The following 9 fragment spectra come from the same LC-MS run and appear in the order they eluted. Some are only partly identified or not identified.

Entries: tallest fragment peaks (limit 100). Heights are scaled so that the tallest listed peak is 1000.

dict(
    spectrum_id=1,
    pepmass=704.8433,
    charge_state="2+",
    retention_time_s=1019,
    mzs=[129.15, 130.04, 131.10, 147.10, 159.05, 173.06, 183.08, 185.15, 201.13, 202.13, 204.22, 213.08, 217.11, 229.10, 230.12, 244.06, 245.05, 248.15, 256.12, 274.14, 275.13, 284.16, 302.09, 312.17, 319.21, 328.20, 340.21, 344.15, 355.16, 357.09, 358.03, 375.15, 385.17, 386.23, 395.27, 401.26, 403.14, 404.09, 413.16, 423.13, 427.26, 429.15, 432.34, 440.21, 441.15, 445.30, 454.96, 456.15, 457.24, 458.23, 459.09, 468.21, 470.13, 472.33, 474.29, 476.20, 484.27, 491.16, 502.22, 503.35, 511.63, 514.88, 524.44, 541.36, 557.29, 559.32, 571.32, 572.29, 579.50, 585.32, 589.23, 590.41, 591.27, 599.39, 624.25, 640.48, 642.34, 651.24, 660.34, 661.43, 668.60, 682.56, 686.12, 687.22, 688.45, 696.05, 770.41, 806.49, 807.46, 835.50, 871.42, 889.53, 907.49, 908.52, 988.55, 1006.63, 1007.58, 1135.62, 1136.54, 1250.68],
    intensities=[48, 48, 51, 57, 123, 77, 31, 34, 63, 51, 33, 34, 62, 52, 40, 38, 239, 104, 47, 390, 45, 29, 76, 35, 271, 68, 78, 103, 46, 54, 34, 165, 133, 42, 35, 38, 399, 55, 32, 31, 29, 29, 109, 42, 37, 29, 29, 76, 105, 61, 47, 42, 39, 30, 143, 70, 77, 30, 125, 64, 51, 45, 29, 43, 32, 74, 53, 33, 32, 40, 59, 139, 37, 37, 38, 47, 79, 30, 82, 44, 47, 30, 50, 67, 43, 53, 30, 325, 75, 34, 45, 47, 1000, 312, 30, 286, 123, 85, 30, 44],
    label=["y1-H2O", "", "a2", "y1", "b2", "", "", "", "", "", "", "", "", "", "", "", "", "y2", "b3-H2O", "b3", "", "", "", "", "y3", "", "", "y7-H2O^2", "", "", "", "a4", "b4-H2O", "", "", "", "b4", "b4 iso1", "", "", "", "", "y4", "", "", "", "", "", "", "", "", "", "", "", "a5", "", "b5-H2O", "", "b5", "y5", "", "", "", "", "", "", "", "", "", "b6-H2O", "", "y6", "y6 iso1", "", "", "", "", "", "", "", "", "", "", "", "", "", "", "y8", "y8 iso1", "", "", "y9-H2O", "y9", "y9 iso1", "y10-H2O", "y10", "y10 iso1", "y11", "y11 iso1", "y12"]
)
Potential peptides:
  TGDQ(+0.98)VTTDSAIATK: 99%

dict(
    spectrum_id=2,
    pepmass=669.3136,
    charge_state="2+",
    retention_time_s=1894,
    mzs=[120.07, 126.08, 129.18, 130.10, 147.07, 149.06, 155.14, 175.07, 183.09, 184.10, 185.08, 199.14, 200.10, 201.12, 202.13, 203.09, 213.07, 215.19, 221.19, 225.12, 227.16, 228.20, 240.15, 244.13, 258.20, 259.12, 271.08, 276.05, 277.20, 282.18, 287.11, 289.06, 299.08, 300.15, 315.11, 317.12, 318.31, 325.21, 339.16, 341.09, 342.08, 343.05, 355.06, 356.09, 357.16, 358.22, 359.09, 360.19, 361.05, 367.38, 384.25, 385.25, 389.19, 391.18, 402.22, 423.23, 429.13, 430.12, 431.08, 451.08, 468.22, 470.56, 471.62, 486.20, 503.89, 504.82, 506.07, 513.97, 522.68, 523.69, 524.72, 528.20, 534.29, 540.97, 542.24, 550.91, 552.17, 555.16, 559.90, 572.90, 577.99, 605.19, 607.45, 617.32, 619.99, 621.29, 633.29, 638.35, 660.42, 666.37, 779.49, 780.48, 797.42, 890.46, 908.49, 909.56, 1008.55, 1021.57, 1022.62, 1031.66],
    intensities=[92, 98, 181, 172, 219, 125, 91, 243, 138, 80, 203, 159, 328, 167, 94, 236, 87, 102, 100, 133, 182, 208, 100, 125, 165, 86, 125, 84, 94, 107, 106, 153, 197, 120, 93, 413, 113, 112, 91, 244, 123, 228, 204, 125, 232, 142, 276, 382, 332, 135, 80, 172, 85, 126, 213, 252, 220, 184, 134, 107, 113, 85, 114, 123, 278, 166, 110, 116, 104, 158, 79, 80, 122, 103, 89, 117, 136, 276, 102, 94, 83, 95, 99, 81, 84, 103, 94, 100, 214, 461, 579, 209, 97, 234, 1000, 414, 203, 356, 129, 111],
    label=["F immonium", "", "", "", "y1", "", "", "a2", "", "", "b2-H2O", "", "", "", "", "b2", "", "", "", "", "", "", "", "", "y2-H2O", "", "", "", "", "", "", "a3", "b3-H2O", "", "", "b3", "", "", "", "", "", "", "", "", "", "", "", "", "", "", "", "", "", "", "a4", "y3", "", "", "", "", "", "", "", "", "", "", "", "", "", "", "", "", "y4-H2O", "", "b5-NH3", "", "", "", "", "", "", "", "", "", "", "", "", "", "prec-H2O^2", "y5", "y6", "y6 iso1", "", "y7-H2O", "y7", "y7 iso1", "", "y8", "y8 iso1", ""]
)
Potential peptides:
  DSNIEINQ(+0.98)FEK: 65%
  DSNIEIN(+0.98)QFEK: 30%
The site of the modification is ambiguous.

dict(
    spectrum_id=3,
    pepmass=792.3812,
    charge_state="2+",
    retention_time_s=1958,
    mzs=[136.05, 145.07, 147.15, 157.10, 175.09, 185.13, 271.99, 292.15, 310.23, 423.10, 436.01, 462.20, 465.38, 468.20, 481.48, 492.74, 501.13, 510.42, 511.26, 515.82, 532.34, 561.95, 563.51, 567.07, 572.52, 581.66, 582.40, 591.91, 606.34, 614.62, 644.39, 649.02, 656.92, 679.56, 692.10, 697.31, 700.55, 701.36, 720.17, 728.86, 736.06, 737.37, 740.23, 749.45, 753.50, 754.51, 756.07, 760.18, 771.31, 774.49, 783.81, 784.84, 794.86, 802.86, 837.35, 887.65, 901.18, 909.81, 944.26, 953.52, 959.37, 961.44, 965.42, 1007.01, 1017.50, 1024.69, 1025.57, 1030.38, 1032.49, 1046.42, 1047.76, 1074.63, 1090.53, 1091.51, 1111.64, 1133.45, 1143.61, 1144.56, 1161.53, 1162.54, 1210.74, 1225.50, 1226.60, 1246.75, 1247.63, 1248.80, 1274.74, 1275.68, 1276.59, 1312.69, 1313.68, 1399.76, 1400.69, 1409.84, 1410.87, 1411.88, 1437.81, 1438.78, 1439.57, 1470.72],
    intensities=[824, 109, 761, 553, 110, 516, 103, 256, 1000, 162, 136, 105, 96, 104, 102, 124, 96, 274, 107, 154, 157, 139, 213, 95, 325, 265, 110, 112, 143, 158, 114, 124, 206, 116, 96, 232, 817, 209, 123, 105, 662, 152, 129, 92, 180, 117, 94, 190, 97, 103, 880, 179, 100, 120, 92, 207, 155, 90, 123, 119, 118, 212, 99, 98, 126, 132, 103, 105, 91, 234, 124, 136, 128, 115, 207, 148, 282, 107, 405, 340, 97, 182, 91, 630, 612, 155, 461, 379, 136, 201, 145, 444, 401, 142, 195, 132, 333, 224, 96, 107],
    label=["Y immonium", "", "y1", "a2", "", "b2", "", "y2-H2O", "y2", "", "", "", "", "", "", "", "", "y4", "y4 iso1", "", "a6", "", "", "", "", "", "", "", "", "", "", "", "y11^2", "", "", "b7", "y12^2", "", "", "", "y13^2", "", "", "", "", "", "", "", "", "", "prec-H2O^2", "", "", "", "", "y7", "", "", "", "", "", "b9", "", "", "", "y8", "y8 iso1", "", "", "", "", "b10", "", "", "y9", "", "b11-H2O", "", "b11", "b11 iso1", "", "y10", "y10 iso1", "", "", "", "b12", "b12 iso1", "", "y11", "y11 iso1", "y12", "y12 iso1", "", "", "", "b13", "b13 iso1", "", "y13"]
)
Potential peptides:
  LASSNSDYTISLYK + a sodium ion in place of a proton (+21.982 Da) (site open): 90%

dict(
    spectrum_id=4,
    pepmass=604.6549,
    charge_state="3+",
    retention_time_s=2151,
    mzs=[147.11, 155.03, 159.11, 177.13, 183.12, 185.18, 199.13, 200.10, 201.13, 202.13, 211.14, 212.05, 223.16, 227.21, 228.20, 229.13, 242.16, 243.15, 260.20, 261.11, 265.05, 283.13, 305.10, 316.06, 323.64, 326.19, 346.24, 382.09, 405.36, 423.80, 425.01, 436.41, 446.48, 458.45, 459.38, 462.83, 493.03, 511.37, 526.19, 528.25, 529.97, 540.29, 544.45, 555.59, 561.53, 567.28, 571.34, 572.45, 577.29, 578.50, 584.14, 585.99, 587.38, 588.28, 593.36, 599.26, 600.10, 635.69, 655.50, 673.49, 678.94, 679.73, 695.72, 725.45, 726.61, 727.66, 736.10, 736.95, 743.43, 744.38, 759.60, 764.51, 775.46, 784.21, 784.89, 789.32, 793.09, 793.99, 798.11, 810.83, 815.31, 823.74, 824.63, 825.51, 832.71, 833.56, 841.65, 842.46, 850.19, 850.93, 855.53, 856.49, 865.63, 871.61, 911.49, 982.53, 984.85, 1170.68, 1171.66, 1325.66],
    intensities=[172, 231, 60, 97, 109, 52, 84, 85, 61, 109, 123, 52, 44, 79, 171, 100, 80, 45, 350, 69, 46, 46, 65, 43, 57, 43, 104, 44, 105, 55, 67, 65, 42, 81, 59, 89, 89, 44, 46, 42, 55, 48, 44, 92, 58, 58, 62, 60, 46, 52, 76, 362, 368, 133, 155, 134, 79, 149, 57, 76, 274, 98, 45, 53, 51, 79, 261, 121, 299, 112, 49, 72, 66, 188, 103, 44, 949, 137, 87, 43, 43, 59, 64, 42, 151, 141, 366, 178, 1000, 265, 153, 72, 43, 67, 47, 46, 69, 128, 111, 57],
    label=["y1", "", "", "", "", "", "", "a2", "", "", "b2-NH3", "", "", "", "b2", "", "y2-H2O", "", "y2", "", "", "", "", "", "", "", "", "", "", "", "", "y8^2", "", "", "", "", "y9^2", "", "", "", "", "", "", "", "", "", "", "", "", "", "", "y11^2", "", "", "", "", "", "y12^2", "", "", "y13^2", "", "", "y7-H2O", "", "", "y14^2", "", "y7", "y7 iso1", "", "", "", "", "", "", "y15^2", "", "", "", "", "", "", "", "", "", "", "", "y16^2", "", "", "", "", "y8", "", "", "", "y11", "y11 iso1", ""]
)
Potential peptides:
  INNNSVGELKGTLD(-18.01)DIK: 40%
  INNNSVGELKGTLDD(-18.01)IK: 40%
  INNNSVGELKGT(-18.01)LDDIK: 5%
The site of the modification is ambiguous.

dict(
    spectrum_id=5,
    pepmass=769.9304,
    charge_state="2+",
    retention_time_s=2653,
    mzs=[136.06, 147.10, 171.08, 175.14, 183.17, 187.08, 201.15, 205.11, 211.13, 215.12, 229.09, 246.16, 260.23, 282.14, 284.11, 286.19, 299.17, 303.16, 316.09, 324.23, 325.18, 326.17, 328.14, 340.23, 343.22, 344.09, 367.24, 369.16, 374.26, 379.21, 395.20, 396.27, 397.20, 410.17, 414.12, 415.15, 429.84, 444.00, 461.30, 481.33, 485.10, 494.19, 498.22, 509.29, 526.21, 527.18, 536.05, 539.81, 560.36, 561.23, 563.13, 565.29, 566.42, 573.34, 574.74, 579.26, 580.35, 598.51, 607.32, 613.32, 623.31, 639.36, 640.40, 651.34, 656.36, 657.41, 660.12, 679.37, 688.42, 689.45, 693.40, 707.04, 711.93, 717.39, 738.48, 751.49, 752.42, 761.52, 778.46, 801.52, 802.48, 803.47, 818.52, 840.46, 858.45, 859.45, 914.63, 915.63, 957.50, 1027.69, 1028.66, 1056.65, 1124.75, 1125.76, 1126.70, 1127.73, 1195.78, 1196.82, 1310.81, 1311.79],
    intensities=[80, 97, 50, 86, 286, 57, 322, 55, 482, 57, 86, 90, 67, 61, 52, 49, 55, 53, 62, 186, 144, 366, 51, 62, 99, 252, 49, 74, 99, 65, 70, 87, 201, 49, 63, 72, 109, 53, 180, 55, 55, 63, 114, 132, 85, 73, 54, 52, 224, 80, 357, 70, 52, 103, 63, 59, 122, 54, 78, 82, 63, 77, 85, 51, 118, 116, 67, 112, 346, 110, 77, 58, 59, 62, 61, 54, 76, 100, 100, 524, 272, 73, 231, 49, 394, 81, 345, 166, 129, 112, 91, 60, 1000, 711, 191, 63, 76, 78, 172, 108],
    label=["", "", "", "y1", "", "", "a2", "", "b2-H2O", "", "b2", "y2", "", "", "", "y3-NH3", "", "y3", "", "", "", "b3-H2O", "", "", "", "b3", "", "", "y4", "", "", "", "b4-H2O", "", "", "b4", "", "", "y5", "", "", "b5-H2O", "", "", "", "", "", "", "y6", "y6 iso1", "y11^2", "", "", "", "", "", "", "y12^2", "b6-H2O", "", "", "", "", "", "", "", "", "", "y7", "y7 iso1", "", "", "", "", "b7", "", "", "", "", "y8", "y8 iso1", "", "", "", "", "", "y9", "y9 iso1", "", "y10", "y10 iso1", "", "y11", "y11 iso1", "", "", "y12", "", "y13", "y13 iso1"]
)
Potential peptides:
  EVN(+0.98)APLILQVSAGAR: 85%
  other: 15%

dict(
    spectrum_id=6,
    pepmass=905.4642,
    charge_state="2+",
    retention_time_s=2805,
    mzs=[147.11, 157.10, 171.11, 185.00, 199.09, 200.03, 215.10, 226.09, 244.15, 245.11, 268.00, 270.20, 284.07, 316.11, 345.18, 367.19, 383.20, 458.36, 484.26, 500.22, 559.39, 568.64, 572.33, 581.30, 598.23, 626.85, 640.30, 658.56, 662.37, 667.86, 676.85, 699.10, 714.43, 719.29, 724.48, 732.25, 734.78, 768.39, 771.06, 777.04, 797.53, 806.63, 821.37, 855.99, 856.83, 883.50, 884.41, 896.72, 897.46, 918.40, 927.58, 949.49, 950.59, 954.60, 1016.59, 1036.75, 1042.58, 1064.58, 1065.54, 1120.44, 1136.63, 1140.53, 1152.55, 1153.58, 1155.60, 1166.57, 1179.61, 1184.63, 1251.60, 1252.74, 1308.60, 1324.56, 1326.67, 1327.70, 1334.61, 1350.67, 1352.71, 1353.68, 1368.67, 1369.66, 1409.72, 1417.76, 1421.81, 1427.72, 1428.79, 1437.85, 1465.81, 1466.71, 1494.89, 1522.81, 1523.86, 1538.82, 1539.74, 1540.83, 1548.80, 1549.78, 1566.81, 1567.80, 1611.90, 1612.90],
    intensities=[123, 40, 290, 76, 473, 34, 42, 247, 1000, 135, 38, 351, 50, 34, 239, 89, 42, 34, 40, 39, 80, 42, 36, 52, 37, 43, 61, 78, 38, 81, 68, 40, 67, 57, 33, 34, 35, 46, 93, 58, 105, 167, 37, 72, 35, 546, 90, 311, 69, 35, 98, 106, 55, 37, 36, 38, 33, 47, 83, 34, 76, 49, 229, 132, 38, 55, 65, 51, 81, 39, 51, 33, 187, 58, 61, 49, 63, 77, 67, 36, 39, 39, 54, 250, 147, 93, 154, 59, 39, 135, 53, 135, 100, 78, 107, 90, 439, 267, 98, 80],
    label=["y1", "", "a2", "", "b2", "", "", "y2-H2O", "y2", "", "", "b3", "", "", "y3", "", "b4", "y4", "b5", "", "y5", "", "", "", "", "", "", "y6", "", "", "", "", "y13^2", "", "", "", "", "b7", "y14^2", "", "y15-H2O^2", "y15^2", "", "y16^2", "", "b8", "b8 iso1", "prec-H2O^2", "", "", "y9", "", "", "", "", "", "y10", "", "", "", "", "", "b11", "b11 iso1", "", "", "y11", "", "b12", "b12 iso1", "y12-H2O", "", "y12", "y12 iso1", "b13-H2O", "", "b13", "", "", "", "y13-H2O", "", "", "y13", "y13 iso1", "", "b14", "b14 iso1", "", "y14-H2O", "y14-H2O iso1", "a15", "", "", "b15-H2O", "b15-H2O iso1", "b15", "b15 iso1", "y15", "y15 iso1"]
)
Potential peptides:
  VVALTFDDGPDVTLTPK + a sodium ion in place of a proton (+21.982 Da) (site open): 90%

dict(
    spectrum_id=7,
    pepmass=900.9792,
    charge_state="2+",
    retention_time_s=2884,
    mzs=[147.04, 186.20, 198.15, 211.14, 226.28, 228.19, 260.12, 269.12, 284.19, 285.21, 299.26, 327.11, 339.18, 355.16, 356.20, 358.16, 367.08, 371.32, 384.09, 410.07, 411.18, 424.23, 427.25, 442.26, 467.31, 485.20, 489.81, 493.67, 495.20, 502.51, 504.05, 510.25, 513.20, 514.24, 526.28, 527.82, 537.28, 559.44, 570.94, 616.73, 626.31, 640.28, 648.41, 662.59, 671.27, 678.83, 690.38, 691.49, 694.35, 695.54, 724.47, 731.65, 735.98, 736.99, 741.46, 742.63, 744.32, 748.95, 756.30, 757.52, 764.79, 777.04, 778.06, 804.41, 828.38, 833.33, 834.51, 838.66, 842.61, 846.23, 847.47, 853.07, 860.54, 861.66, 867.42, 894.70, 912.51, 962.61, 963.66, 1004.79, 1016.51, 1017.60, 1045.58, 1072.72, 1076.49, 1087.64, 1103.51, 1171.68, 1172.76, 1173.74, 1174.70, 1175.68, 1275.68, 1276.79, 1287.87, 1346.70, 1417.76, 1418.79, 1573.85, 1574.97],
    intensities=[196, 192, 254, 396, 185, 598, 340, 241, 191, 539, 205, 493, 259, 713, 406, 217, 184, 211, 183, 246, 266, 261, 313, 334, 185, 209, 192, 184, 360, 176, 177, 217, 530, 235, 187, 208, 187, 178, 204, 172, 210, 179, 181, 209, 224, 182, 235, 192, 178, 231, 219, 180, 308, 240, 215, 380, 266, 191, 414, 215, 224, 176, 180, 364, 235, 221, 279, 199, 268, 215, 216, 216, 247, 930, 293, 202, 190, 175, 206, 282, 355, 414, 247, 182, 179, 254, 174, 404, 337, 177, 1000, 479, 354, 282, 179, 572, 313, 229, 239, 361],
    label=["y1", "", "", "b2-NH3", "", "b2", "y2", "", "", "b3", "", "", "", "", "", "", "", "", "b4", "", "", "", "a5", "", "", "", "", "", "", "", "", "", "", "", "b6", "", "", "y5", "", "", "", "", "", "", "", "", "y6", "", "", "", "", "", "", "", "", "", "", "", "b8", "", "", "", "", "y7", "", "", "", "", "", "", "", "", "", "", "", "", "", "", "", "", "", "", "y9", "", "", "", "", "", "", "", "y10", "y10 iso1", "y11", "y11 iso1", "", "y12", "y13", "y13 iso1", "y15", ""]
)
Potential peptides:
  VQGVAATELQNMGLELK: 99%

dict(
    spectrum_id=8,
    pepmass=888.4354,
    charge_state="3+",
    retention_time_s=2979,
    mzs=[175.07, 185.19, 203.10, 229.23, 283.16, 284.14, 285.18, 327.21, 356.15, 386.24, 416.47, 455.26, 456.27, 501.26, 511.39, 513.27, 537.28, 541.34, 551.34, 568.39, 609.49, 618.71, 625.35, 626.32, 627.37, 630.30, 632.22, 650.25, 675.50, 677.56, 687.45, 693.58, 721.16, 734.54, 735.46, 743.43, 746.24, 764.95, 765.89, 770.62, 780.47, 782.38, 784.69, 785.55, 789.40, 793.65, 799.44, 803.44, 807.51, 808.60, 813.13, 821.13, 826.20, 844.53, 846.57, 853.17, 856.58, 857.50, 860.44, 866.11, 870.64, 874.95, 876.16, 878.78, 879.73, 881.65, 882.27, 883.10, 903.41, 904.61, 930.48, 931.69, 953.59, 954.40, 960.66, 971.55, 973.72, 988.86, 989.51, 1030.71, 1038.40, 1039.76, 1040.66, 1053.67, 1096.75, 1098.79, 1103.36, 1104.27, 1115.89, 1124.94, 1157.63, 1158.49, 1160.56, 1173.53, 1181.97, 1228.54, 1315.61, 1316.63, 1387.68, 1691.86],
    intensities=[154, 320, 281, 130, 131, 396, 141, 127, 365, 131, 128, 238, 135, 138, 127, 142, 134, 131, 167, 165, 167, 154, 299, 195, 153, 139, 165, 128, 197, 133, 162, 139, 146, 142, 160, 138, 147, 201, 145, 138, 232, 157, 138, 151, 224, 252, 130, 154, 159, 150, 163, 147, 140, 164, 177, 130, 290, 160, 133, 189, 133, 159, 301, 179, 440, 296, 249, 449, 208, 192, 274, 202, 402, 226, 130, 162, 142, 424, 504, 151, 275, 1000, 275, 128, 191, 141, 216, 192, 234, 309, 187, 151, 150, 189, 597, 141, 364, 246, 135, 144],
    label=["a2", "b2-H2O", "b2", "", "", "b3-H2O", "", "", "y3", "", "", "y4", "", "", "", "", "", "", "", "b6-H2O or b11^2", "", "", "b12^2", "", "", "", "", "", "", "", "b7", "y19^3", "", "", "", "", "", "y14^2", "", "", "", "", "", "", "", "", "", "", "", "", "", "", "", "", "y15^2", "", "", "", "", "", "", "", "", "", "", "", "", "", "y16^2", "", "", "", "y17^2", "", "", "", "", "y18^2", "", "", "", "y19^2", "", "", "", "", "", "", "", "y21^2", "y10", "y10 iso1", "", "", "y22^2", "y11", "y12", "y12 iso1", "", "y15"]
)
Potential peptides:
  TTVNGLTATIYNVSAGDHTYEVHSL: 99%

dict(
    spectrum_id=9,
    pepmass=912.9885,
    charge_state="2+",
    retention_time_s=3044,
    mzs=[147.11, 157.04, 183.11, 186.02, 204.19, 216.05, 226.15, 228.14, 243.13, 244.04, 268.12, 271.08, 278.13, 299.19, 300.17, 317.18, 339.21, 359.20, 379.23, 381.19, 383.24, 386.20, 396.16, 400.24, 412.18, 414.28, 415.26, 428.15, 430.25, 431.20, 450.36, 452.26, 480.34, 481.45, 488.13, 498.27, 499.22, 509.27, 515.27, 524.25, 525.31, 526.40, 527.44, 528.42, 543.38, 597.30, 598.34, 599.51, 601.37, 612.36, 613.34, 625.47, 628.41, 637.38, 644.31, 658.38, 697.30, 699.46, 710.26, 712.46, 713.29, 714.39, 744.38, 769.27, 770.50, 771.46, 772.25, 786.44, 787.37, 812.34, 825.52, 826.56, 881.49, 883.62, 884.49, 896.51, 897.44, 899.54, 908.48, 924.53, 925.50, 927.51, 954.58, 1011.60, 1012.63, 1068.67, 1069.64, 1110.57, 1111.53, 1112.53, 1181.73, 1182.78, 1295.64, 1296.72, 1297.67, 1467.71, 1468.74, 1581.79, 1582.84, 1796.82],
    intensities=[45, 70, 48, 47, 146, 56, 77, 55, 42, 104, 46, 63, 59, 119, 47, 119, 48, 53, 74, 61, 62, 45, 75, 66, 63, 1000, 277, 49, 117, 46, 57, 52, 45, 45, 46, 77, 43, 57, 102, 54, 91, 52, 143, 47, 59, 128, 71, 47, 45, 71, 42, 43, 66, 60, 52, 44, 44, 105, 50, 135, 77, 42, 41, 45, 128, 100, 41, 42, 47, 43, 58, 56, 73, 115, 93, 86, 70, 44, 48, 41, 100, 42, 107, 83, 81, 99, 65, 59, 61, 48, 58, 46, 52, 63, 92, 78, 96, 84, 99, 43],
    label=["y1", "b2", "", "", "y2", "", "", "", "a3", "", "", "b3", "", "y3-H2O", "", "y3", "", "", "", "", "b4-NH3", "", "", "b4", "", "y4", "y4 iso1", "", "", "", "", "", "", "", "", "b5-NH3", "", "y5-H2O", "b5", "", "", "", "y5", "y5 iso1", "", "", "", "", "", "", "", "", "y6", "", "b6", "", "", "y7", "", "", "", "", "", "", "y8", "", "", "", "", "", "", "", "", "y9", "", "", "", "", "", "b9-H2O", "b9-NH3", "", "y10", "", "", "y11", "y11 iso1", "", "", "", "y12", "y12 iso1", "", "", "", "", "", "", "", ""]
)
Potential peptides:
  GVNQ(+0.98)DELNALAATIPLGK: 85%
  GVN(+0.98)QDELNALAATIPLGK: 15%
The site of the modification is ambiguous.

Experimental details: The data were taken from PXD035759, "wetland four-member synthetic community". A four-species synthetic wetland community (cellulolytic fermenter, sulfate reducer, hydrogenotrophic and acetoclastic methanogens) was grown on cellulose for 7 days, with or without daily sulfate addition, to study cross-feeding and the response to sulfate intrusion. Sample conditions: organism: Ruminiclostridium cellulolyticum + Desulfovibrio vulgaris + Methanospirillum hungatei + Methanosaeta concilii; strain: H10 + Hildenborough + JF-1 + GP6; material: cells (quad-culture cell pellet); medium: modified VM medium with 10 g/L cellulose. The proteins underwent trypsin digestion. Instrument: LTQ Orbitrap Elite; fragmentation: HCD. Expect fragment mass errors of up to 0.5 m/z.